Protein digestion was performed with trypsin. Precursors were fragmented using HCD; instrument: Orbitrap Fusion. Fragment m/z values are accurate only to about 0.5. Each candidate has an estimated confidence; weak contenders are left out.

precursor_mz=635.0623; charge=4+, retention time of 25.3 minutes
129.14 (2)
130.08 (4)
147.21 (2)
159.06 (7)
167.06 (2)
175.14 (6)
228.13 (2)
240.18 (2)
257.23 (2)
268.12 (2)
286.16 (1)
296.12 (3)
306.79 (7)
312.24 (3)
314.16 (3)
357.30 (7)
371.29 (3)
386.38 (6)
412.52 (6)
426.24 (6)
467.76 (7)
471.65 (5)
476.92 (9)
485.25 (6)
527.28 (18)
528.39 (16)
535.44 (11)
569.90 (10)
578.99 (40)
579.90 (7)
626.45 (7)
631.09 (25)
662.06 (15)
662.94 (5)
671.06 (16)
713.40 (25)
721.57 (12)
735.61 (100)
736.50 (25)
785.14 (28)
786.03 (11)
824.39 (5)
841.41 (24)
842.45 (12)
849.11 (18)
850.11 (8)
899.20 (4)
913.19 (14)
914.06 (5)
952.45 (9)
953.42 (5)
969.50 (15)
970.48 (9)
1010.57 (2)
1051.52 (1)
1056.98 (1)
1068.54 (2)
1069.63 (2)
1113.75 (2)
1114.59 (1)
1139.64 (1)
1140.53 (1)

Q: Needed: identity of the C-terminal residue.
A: Arginine, i.e. R.

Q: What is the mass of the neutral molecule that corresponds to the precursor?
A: Neutral mass: 2536.220 Da; formula: (m/z − 1.00728) × 4.

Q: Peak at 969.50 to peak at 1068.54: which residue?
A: Taking the difference yields 99.04, in agreement with valine (V), residue mass 99.07.

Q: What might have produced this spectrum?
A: RRPSDENSITPSEVQQWTNHR
Probability: 0.99

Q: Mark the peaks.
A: 129.14 = a1; 159.06 = W immonium; 175.14 = y1; 296.12 = b2-17; 306.79 = b5^2+; 312.24 = y2; 357.30 = y5^2+; 371.29 = b6^2+; 426.24 = y3; 471.65 = b8^2+; 527.28 = y4; 569.90 = b10-18^2+; 578.99 = b10^2+; 662.06 = b12-18^2+; 671.06 = b12^2+; 713.40 = y5; 735.61 = b13^2+; 785.14 = b14^2+; 824.39 = y6-17; 841.41 = y6; 842.45 = y6 isotope; 849.11 = b15^2+; 899.20 = y15^2+; 913.19 = b16^2+; 952.45 = y7-17; 953.42 = y7-17 isotope; 969.50 = y7; 970.48 = y7 isotope; 1068.54 = y8

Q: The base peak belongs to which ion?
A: The peak at m/z 735.61 is assigned to b13^2+, which represents the first 13 residues (RRPSDENSITPSE), charge 2+.

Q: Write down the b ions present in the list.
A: b5, b6, b8, b10, b12, b13, b14, b15 and b16.